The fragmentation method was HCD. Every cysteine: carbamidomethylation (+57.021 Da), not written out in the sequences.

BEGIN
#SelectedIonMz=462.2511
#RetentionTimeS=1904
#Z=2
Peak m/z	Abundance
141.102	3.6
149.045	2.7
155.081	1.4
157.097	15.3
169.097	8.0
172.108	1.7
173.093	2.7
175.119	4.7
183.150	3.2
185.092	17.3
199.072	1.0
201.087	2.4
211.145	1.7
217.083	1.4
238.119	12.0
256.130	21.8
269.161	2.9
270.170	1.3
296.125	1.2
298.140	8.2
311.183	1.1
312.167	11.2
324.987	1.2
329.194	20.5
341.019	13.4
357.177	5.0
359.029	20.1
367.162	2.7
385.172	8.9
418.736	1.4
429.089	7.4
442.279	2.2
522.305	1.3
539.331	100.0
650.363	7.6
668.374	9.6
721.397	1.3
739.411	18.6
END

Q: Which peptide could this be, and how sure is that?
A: SPAEPIPGR - confident, 99%

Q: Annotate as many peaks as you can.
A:
175.119: y1
329.194: y3
442.279: y4
539.331: y5
270.170: y5 2+
668.374: y6
739.411: y7
418.736: y8 2+
185.092: b2
256.130: b3
385.172: b4
311.183: y3-H2O
312.167: y3-NH3
522.305: y5-NH3
650.363: y6-H2O
721.397: y7-H2O
238.119: b3-H2O
367.162: b4-H2O
157.097: a2
357.177: a4
141.102: int PA-CO
155.081: int PG
169.097: int PA
173.093: int AE-CO
183.150: int PI-CO
201.087: int AE
211.145: int PI
298.140: int PAE